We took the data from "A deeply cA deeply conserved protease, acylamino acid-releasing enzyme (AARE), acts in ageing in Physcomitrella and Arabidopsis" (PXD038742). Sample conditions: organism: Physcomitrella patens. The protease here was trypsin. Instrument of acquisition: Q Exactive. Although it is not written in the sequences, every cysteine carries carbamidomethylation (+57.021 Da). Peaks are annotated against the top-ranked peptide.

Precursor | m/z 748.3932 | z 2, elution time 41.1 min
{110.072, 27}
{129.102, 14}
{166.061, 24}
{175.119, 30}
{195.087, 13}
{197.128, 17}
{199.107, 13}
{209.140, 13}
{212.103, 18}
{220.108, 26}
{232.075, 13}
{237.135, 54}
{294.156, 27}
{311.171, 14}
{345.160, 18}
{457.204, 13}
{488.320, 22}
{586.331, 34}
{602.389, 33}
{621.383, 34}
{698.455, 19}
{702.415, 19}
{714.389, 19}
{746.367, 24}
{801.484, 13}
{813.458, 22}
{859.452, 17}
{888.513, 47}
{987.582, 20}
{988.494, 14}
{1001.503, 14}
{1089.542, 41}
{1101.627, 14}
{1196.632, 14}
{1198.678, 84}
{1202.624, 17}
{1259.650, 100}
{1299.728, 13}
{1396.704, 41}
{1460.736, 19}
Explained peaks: 110.07 [immonium H], 175.12 [y1], 209.14 [a2], 237.14 [b2], 294.16 [b3], 746.37 [y6], 859.45 [y7], 988.49 [y8], 1089.54 [y9], 1202.62 [y10], 1259.65 [y11], 1396.70 [y12]
Assignment: VHGLTEIAEELER (prob. 0.99)
PTMs: none; Monoisotopic mass: 1494.7678 Da; Precursor mass error: +2.7 ppm; Backbone bonds with an ion: 8 of 12; From protein: Coatomer subunit alpha (LOC112279039, A0A2K1L2U3); Residues: 767-779; Observed mass: 1494.772 Da; Stretches of unproven order: A8-E12